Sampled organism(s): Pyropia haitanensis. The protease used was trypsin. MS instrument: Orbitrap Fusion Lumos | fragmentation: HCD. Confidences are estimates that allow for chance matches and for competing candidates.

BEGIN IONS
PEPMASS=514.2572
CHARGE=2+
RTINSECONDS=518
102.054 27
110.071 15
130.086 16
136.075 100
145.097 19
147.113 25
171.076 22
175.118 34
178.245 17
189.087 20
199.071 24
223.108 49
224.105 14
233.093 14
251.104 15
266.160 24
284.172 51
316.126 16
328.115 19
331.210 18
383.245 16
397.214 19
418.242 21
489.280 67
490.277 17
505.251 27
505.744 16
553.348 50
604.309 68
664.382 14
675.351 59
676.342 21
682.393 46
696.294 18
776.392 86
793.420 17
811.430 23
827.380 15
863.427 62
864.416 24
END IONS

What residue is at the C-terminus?
It is lysine (K).

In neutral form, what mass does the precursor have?
The expression (m/z − 1.00728) × 2 evaluates to 1026.500 Da.

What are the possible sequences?
ESEEGLVHK
Probability: 0.99
Alternatives: -

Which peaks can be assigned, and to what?
284.17 [y2], 553.35 [y5], 682.39 [y6], 102.05 [a1], 505.25 [parent-H2O++], 147.11 [y1], 199.07 [b2-H2O], 266.16 [y2-H2O], 811.43 [y7], 189.09 [a2], 397.21 [y7-H2O++], 328.12 [b3-H2O], 793.42 [y7-H2O], 505.74 [parent-NH3++], 383.25 [y3], 130.09 [y1-NH3], 110.07 [H immonium], 664.38 [y6-H2O]

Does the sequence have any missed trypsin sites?
No.

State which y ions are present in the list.
y1, y2, y3, y5, y6 and y7.

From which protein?
Uncharacterized protein (I4F81_010256, A0ACC3CCP5, Pyropia yezoensis), residues 238 to 246 (shared; other genes: 1).

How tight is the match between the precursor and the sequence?
theoretical_mz=514.2564; error=+1.6 ppm.